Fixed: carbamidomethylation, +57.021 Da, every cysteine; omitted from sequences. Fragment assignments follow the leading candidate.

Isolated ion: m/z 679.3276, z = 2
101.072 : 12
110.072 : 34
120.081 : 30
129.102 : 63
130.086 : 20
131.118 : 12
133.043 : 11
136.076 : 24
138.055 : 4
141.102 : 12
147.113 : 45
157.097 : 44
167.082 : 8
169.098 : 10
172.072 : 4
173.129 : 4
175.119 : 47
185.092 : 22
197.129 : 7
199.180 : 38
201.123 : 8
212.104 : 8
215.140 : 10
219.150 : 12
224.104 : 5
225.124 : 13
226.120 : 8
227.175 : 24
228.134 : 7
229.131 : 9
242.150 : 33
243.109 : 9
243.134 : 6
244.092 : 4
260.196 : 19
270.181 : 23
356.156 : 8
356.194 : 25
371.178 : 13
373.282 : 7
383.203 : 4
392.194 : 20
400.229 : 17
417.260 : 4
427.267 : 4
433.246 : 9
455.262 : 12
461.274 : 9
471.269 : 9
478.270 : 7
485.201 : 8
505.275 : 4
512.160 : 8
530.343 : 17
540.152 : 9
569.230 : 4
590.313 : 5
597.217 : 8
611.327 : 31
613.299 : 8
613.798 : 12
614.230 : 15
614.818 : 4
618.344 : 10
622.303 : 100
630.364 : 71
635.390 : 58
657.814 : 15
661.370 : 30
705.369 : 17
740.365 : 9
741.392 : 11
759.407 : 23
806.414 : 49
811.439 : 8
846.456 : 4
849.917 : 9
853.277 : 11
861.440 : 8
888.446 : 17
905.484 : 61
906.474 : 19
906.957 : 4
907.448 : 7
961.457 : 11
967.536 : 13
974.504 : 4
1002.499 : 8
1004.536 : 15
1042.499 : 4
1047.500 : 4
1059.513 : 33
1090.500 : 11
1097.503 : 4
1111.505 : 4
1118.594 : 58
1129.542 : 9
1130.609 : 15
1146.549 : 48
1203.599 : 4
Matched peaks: 147.11 y1 +K; 260.20 y2 +L; 373.28 y3 +L; 630.36 y5 +PC; 759.41 y6 +E; 888.45 y7 +E; 1002.50 y8 +N; 1059.51 y9 +G; 1146.55 y10 +S; 622.30 y11++ +P; 212.10 b2 +(+43.01)-AP; 356.16 b4 +SG; 129.10 y1-H2O; 130.09 y1-NH3; 741.39 y6-H2O; 613.30 y11-H2O++; 371.18 int(PCL); 485.20 int(PSGNE); 133.04 Imm-C(cam); 613.80 y11-H2O++ 13C
Top hit: (+43.01)-APSGNEEPCLLK
Assignment confidence: secure
Formula: C56H92N16O21S
Theoretical neutral mass: 1356.6344 Da
Precursor error: +4.6 ppm
Share of listed intensity explained: 31%
Backbone bonds with an ion: 10 of 11
Protein: Filamin-C (FLNC, Q14315)
Location: 1983-1994
Taxon: Homo sapiens
Neutral mass: 1356.641 Da

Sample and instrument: The biological material was derived from Homo sapiens. Experimental condition: material: cell line; strain: SNU119. enzyme=trypsin. How were the ions fragmented? By HCD.